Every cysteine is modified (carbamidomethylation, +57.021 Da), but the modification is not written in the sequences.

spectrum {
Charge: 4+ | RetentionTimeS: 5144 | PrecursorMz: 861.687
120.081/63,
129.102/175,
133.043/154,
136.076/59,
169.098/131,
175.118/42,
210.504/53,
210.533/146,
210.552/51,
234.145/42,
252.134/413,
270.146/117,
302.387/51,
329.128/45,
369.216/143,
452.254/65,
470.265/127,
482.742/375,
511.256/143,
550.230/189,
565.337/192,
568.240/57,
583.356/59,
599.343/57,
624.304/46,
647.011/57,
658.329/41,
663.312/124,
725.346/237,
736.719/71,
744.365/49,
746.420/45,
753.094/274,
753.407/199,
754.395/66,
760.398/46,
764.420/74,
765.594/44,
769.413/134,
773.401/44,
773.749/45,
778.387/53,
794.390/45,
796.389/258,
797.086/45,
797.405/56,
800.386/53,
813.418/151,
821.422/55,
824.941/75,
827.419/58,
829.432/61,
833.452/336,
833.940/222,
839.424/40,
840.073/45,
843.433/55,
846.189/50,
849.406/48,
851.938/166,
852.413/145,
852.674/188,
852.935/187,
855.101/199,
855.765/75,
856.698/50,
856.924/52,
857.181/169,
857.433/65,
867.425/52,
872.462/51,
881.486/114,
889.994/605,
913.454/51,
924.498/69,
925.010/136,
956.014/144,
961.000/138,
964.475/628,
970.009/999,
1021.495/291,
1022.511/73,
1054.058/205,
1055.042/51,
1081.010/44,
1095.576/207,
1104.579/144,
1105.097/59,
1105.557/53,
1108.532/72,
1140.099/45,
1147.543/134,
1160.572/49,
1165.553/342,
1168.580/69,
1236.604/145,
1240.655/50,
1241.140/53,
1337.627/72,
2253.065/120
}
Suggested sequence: EAINKLENNLRELQICPATAGSGPAATQDFSK (prob. 99%)
Formula: C146H239N43O51S; Monoisotopic mass: 3442.7151 Da; Protein: Tyrosine-protein kinase ABL1 (ABL1, P00519); Location: 1085-1116; Protein's organism: Homo sapiens; Stretches of unproven order: A2-L13, P17-A18, Q28-F30, S31-K32
Ions assigned: 120.081 imm(F), 129.102 y1-H2O+, 133.043 imm(C(cam)), 169.098 internal PA, 234.145 y2+, 270.146 b5-NH3++, 329.128 internal CPA, 482.742 y9++, 511.256 y10++, 624.304 y5+, 647.011 b16+++, 725.346 y6+, 736.719 b19+++, 744.365 y16-H2O++, 760.398 b20+++, 769.413 b13++, 778.387 y7-H2O+, 796.389 y7+, 824.941 b14-NH3++, 827.419 b23+++, 829.432 y31++++, 833.452 b14++, 849.406 y8-H2O+, 857.181 p-H2O++++, 857.433 p-NH3++++, 867.425 y8+, 881.486 b15-NH3++, 889.994 b15++, 961.000 b16-H2O++, 964.475 y9+, 970.009 b16++, 1021.495 y10+, 1054.058 b18++, 1095.576 b19-H2O++, 1104.579 b19++, 1105.557 y31+++, 1108.532 y11+, 1140.099 b20++, 1147.543 y12-H2O+, 1165.553 y12+, 1236.604 y13+, 1240.655 b23++, 1337.627 y14+

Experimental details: This sample is of Homo sapiens origin. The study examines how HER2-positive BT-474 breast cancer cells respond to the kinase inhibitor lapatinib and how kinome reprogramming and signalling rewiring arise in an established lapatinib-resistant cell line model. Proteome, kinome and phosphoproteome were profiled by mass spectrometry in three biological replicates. Sample conditions: material: cultured breast cancer cells; fraction: 01. The digestion used trypsin. MS/MS fragmentation: HCD.